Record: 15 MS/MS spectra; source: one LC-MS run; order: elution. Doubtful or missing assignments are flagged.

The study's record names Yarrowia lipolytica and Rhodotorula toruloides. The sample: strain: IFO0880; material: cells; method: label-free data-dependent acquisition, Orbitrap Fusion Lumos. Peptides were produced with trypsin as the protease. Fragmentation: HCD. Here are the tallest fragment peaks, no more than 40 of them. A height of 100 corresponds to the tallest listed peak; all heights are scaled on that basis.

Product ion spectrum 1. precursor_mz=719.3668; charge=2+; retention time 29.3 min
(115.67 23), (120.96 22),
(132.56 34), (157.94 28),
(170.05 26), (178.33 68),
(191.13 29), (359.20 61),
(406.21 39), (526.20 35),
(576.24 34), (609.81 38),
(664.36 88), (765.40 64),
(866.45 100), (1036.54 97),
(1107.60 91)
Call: AMQAGLTTPAHPSR
Probability correct: 0.90
Formula: C60H100N20O19S
Bonds covered: 6 of 13
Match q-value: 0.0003
Precursor neutral mass: 1436.719 Da
Interpreted peaks: 359.20 (y3+); 664.36 (y6+); 765.40 (y7+); 866.45 (y8+); 1036.54 (y10+); 1107.60 (y11+); 609.81 (y12-NH3++)

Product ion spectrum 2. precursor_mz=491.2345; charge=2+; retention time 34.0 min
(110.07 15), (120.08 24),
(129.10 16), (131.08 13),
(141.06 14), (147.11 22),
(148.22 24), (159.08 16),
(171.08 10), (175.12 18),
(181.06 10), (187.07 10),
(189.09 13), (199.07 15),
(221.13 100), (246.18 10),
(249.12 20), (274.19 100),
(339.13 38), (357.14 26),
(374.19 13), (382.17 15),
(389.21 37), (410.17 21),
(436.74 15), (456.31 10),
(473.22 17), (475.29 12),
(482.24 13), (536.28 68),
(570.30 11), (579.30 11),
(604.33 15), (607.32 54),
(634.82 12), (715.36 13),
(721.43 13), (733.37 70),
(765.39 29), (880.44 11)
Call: ESGTAFDVR
Probability correct: 0.99
Formula: C41H64N12O16
Bonds covered: 6 of 8
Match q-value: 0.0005
Precursor neutral mass: 980.454 Da
Interpreted peaks: 175.12 (y1+); 274.19 (y2+); 389.21 (y3+); 536.28 (y4+); 607.32 (y5+); 765.39 (y7+); 374.19 (y7-H2O++); 199.07 (b2-H2O+); 357.14 (b4-H2O+); 189.09 (a2+); 131.08 (GT-CO internal); 141.06 (GT-H2O internal); 159.08 (GT internal); 120.08 (imm. F)

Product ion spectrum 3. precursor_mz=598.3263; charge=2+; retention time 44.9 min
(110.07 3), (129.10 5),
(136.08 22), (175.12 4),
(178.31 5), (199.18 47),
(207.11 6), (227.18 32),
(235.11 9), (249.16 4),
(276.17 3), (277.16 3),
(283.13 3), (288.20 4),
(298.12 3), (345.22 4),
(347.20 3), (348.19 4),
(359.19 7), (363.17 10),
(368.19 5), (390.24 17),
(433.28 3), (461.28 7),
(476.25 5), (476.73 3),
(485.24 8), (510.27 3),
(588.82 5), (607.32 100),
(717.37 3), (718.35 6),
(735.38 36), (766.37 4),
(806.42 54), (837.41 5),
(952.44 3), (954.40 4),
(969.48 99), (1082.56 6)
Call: LLYAQPYATR
Probability correct: 0.99
Formula: C56H86N14O15
Bonds covered: 9 of 9
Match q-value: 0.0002
Precursor neutral mass: 1194.638 Da
Interpreted peaks: 175.12 (y1+); 276.17 (y2+); 347.20 (y3+); 510.27 (y4+); 607.32 (y5+); 735.38 (y6+); 368.19 (y6++); 806.42 (y7+); 969.48 (y8+); 485.24 (y8++); 1082.56 (y9+); 227.18 (b2+); 390.24 (b3+); 461.28 (b4+); 717.37 (y6-H2O+); 718.35 (y6-NH3+); 359.19 (y6-H2O++); 476.73 (y8-NH3++); 199.18 (a2+); 433.28 (a4+); 207.11 (YA-CO internal); 235.11 (YA internal); 249.16 (LY-CO internal); 277.16 (LY internal); 348.19 (LYA internal); 363.17 (YAQ internal); 476.25 (LYAQ internal); 136.08 (imm. Y)

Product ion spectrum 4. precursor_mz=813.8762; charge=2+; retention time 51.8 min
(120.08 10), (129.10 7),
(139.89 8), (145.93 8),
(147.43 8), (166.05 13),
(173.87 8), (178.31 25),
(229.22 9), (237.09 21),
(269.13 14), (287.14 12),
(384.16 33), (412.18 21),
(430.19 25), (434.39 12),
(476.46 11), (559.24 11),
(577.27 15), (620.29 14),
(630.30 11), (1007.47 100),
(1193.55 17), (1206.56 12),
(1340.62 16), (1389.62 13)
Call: GTQFWPGQHVGC(nem)GK
Probability correct: 0.60
Runners-up: another sequence or form 0.40
Precursor neutral mass: 1625.738 Da
Interpreted peaks: 1007.47 (y9+); 1193.55 (y10+); 1340.62 (y11+); 287.14 (b3+); 620.29 (b5+); 129.10 (y1-H2O+); 269.13 (b3-H2O+); 120.08 (imm. F)

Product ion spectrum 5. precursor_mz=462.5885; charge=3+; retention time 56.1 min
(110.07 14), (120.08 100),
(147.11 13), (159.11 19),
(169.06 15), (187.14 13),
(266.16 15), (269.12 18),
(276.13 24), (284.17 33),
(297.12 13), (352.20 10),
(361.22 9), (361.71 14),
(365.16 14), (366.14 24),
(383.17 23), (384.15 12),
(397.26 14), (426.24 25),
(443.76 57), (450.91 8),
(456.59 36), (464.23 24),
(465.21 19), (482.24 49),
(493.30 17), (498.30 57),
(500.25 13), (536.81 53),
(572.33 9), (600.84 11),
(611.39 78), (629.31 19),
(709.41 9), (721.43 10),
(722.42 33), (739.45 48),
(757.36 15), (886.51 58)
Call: QGGASVFQITLHK
Probability correct: 0.99
Formula: C62H100N18O18
Bonds covered: 11 of 12
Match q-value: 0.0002
Precursor neutral mass: 1384.744 Da
Interpreted peaks: 147.11 (y1+); 284.17 (y2+); 397.26 (y3+); 498.30 (y4+); 611.39 (y5+); 739.45 (y6+); 886.51 (y7+); 443.76 (y7++); 493.30 (y8++); 536.81 (y9++); 572.33 (y10++); 600.84 (y11++); 500.25 (b6+); 266.16 (y2-H2O+); 721.43 (y6-H2O+); 722.42 (y6-NH3+); 361.22 (y6-H2O++); 361.71 (y6-NH3++); 169.06 (b2-NH3+); 297.12 (b4-NH3+); 383.17 (b5-H2O+); 384.15 (b5-NH3+); 482.24 (b6-H2O+); 757.36 (b8-H2O+); 456.59 (parent-H2O+++); 276.13 (FQ internal); 352.20 (TLH internal); 110.07 (imm. H); 120.08 (imm. F)

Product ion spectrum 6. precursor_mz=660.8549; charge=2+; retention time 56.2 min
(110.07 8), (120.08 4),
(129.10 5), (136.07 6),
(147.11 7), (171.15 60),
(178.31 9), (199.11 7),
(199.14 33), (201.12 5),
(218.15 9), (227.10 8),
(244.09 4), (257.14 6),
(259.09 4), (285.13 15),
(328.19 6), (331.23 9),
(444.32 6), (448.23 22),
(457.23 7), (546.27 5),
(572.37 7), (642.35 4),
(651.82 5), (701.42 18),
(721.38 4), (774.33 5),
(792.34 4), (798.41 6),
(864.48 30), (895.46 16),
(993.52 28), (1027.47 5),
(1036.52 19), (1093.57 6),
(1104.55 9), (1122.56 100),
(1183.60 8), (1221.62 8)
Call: VVEEYEQILAK
Probability correct: 0.99
Formula: C60H97N13O20
Bonds covered: 10 of 10
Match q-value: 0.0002
Precursor neutral mass: 1319.695 Da
Interpreted peaks: 147.11 (y1+); 218.15 (y2+); 331.23 (y3+); 444.32 (y4+); 572.37 (y5+); 701.42 (y6+); 864.48 (y7+); 993.52 (y8+); 1122.56 (y9+); 1221.62 (y10+); 199.14 (b2+); 328.19 (b3+); 457.23 (b4+); 129.10 (y1-H2O+); 201.12 (y2-NH3+); 1104.55 (y9-H2O+); 171.15 (a2+); 259.09 (EE internal); 136.07 (imm. Y)

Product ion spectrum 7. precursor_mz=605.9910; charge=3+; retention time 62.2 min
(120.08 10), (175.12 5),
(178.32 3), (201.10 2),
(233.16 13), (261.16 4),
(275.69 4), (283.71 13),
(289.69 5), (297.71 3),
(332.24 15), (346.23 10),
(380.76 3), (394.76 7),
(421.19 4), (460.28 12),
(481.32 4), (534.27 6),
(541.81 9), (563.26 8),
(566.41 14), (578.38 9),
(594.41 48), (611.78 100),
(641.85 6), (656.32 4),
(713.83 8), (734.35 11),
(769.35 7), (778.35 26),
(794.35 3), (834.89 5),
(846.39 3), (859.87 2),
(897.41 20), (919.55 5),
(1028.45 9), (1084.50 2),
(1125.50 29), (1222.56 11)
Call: RKPVIPPMYEALMDR
Probability correct: 0.99
Formula: C81H134N22O21S2
Bonds covered: 9 of 14
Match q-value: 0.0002
Precursor neutral mass: 1814.951 Da
Interpreted peaks: 175.12 (y1+); 421.19 (y3+); 534.27 (y4+); 734.35 (y6+); 897.41 (y7+); 1028.45 (y8+); 1125.50 (y9+); 563.26 (y9++); 1222.56 (y10+); 611.78 (y10++); 481.32 (b4+); 594.41 (b5+); 297.71 (b5++); 346.23 (b6++); 394.76 (b7++); 919.55 (b8+); 460.28 (b8++); 541.81 (b9++); 641.85 (b11++); 566.41 (a5+)

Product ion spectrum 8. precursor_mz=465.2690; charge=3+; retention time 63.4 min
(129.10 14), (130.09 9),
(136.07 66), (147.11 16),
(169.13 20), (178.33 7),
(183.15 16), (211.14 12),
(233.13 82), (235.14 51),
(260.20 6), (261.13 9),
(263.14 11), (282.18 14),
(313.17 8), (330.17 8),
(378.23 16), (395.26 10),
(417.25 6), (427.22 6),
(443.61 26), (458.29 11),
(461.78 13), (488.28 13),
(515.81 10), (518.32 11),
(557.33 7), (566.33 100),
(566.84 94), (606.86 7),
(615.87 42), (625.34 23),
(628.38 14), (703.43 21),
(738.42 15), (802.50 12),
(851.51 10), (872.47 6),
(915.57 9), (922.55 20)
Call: YVTDLVKDSIIK
Probability correct: 0.99
Formula: C64H108N14O20
Bonds covered: 8 of 11
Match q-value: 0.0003
Precursor neutral mass: 1392.785 Da
Interpreted peaks: 147.11 (y1+); 260.20 (y2+); 703.43 (y6+); 802.50 (y7+); 915.57 (y8+); 458.29 (y8++); 515.81 (y9++); 566.33 (y10++); 615.87 (y11++); 263.14 (b2+); 129.10 (y1-H2O+); 130.09 (y1-NH3+); 557.33 (y5-H2O+); 606.86 (y11-H2O++); 235.14 (a2+); 330.17 (TDL internal); 136.07 (imm. Y)

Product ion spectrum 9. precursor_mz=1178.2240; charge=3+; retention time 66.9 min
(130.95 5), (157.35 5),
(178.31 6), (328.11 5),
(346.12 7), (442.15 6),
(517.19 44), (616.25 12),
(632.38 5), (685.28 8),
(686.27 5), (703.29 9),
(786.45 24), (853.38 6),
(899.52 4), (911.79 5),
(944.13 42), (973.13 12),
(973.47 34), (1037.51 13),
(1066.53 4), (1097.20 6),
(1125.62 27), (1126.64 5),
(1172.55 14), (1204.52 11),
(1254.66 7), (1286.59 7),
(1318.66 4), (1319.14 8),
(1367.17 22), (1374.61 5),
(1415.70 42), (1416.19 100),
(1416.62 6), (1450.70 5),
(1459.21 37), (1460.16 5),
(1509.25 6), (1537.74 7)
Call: (ac)-SDTNGVSPPPAQEHPEQAEQHEPELPGPGAFLK
Probability correct: 0.90
Formula: C154H230N42O54
Bonds covered: 12 of 32
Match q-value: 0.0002
Taxon: Rhodotorula toruloides
Precursor neutral mass: 3531.650 Da
Interpreted peaks: 632.38 (y6+); 786.45 (y8+); 899.52 (y9+); 1125.62 (y11+); 1254.66 (y12+); 1037.51 (y19++); 1318.66 (y24++); 1367.17 (y25++); 1415.70 (y26++); 1459.21 (y27++); 346.12 (b3+); 517.19 (b5+); 616.25 (b6+); 703.29 (b7+); 1204.52 (b22++); 1450.70 (y27-NH3++); 328.11 (b3-H2O+); 442.15 (b4-H2O+); 685.28 (b7-H2O+); 686.27 (b7-NH3+); 1172.55 (parent-NH3+++); 1416.19 (y26++ isotope)

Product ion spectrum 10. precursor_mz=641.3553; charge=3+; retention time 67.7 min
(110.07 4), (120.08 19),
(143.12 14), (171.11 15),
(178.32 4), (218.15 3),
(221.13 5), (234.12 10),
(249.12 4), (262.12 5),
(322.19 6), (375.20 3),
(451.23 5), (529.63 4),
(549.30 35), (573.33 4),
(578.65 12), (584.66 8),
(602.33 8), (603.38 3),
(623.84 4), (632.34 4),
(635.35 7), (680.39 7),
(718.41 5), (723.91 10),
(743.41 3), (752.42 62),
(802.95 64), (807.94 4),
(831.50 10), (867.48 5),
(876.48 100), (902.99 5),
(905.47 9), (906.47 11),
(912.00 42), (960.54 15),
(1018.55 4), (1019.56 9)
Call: VAFTGSTLVGRTIMQAAAK
Probability correct: 0.99
Formula: C84H144N24O25S
Bonds covered: 9 of 18
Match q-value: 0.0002
Precursor neutral mass: 1921.044 Da
Interpreted peaks: 218.15 (y2+); 573.33 (y11++); 680.39 (y13++); 723.91 (y14++); 752.42 (y15++); 802.95 (y16++); 584.66 (y17+++); 912.00 (y18++); 171.11 (b2+); 876.48 (b9+); 743.41 (y15-H2O++); 867.48 (y17-H2O++); 902.99 (y18-H2O++); 143.12 (a2+); 635.35 (parent-H2O+++); 221.13 (FT-CO internal); 249.12 (FT internal); 120.08 (imm. F)

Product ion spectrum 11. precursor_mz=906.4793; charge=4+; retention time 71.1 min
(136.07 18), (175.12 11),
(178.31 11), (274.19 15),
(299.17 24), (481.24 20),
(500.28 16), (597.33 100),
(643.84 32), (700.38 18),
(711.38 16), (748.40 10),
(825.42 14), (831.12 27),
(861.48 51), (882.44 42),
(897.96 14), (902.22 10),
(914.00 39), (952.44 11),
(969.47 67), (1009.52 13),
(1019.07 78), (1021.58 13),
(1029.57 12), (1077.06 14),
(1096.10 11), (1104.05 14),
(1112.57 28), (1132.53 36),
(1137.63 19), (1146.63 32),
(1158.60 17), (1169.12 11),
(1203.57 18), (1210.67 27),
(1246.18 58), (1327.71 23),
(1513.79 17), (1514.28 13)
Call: IETHPVALPAEQLASIRPLPGTQAYSGNNPPEVR
Probability correct: 0.99
Formula: C160H256N46O50
Bonds covered: 22 of 33
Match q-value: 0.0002
Taxon: Rhodotorula toruloides
Precursor neutral mass: 3621.888 Da
Interpreted peaks: 175.12 (y1+); 274.19 (y2+); 500.28 (y4+); 597.33 (y5+); 299.17 (y5++); 711.38 (y6+); 825.42 (y7+); 882.44 (y8+); 969.47 (y9+); 1132.53 (y10+); 1203.57 (y11+); 1077.06 (y20++); 1112.57 (y21++); 1169.12 (y22++); 481.24 (b4+); 748.40 (b7+); 861.48 (b8+); 1029.57 (b10+); 1158.60 (b11+); 643.84 (b12++); 700.38 (b13++); 914.00 (b17++); 1019.07 (b19++); 1096.10 (b21++); 1146.63 (b22++); 1210.67 (b23++); 1246.18 (b24++); 831.12 (b24+++); 1327.71 (b25++); 1513.79 (b29++); 1009.52 (b29+++); 952.44 (y9-NH3+); 1104.05 (y21-NH3++); 1137.63 (b22-H2O++); 902.22 (parent-NH3++++); 136.07 (imm. Y)

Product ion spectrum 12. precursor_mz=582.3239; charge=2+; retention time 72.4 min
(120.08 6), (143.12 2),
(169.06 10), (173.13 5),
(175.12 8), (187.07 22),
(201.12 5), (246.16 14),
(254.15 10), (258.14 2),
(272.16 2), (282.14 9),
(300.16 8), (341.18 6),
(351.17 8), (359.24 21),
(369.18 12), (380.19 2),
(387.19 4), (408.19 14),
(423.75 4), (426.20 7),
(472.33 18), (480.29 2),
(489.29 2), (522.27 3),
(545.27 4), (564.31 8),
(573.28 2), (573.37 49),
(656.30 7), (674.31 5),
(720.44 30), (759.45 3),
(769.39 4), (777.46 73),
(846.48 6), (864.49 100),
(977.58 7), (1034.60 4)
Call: EGLSGFTILAR
Probability correct: 0.99
Formula: C52H86N14O16
Bonds covered: 10 of 10
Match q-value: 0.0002
Precursor neutral mass: 1162.633 Da
Interpreted peaks: 175.12 (y1+); 246.16 (y2+); 359.24 (y3+); 472.33 (y4+); 573.37 (y5+); 720.44 (y6+); 777.46 (y7+); 864.49 (y8+); 977.58 (y9+); 489.29 (y9++); 1034.60 (y10+); 187.07 (b2+); 300.16 (b3+); 387.19 (b4+); 759.45 (y7-H2O+); 846.48 (y8-H2O+); 423.75 (y8-H2O++); 480.29 (y9-H2O++); 169.06 (b2-H2O+); 282.14 (b3-H2O+); 369.18 (b4-H2O+); 426.20 (b5-H2O+); 674.31 (b7-H2O+); 272.16 (a3+); 173.13 (LS-CO internal); 201.12 (LS internal); 258.14 (GLS internal); 120.08 (imm. F)

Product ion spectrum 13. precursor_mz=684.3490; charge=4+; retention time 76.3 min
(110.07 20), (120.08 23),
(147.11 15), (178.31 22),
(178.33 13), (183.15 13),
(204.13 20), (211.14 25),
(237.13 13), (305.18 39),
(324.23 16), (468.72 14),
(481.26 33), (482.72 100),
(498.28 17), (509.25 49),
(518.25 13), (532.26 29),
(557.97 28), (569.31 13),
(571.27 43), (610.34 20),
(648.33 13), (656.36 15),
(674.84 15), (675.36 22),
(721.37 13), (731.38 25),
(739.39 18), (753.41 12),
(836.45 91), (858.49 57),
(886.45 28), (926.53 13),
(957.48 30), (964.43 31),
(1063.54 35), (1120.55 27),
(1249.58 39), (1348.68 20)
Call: VHLHM(ox)SNEVPLLVEYAFEQGHIR
Probability correct: 0.99
Formula: C123H188N34O35S
Bonds covered: 11 of 22
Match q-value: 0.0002
Precursor neutral mass: 2733.367 Da
Interpreted peaks: 610.34 (y5+); 739.39 (y6+); 886.45 (y7+); 957.48 (y8+); 1120.55 (y9+); 1249.58 (y10+); 1348.68 (y11+); 674.84 (y11++); 731.38 (y12++); 836.45 (y14++); 557.97 (y14+++); 237.13 (b2+); 964.43 (b8+); 482.72 (b8++); 532.26 (b9++); 721.37 (y6-H2O+); 183.15 (PL-CO internal); 211.14 (PL internal); 324.23 (PLL internal); 110.07 (imm. H); 120.08 (imm. F)

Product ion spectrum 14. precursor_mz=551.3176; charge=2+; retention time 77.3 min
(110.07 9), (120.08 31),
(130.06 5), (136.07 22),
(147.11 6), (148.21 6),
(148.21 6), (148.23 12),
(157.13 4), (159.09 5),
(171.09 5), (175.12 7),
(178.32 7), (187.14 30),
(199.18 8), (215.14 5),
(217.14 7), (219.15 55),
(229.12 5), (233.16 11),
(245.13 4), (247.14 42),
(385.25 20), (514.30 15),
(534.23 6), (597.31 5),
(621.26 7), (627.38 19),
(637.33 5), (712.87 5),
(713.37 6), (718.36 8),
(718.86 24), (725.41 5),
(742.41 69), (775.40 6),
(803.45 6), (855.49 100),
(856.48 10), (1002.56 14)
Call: VFIDLEPLR
Probability correct: 0.99
Formula: C52H84N12O14
Bonds covered: 7 of 8
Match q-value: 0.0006
Precursor neutral mass: 1100.621 Da
Interpreted peaks: 175.12 (y1+); 385.25 (y3+); 514.30 (y4+); 627.38 (y5+); 742.41 (y6+); 855.49 (y7+); 1002.56 (y8+); 247.14 (b2+); 219.15 (a2+); 229.12 (ID internal); 120.08 (imm. F)

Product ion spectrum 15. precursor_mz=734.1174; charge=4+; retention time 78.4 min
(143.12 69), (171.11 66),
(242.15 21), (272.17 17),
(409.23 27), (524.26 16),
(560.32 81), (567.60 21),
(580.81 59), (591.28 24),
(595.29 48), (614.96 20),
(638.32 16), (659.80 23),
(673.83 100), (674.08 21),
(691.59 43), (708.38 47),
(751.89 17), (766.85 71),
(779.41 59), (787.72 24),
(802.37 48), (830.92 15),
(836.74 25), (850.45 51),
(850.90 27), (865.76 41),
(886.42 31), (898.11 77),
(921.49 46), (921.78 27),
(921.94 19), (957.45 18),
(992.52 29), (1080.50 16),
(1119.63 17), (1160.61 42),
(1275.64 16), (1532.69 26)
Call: AVAPSFSSFLHESAGAVDPAAAAAIADHPR
Probability correct: 0.99
Formula: C130H197N37O41
Bonds covered: 18 of 29
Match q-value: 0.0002
Precursor neutral mass: 2932.440 Da
Interpreted peaks: 272.17 (y2+); 409.23 (y3+); 524.26 (y4+); 595.29 (y5+); 708.38 (y6+); 779.41 (y7+); 850.45 (y8+); 921.49 (y9+); 992.52 (y10+); 1160.61 (y12+); 580.81 (y12++); 1275.64 (y13+); 638.32 (y13++); 751.89 (y16++); 830.92 (y18++); 787.72 (y24+++); 836.74 (y25+++); 865.76 (y26+++); 898.11 (y27+++); 673.83 (y27++++); 921.78 (y28+++); 691.59 (y28++++); 171.11 (b2+); 242.15 (b3+); 143.12 (a2+); 674.08 (y27++++ isotope)